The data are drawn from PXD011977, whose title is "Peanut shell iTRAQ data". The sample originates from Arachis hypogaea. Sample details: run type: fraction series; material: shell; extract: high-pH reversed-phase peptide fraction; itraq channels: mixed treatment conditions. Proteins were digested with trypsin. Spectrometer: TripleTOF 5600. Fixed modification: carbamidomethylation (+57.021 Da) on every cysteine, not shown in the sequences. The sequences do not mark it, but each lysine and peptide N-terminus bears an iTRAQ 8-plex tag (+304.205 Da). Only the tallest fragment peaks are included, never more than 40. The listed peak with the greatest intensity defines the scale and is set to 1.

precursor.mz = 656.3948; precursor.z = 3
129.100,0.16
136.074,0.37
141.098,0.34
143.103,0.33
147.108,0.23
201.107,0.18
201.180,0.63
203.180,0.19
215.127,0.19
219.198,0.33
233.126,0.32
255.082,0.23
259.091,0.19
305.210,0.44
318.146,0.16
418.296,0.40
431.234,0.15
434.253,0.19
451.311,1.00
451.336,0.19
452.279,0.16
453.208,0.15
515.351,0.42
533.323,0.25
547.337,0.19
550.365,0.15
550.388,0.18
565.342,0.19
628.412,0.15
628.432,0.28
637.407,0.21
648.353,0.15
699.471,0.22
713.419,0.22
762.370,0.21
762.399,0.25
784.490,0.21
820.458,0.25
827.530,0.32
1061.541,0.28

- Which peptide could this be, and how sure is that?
  1) PLLAQLGDAFSVK | firm

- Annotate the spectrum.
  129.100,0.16 n/a
136.074,0.37 n/a
141.098,0.34 n/a
143.103,0.33 n/a
147.108,0.23 n/a
201.107,0.18 n/a
201.180,0.63 n/a
203.180,0.19 n/a
215.127,0.19 n/a
219.198,0.33 n/a
233.126,0.32 n/a
255.082,0.23 n/a
259.091,0.19 n/a
305.210,0.44 intact tag
318.146,0.16 n/a
418.296,0.40 n/a
431.234,0.15 n/a
434.253,0.19 n/a
451.311,1.00 y(1)
451.336,0.19 n/a
452.279,0.16 n/a
453.208,0.15 n/a
515.351,0.42 b(2)
533.323,0.25 n/a
547.337,0.19 n/a
550.365,0.15 n/a
550.388,0.18 y(2)
565.342,0.19 n/a
628.412,0.15 n/a
628.432,0.28 b(3)
637.407,0.21 n/a
648.353,0.15 n/a
699.471,0.22 b(4)
713.419,0.22 n/a
762.370,0.21 n/a
762.399,0.25 n/a
784.490,0.21 y(4)
820.458,0.25 n/a
827.530,0.32 b(5)
1061.541,0.28 n/a

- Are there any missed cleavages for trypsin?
  The peptide contains none.

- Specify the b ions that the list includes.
  b2, b3, b4 and b5.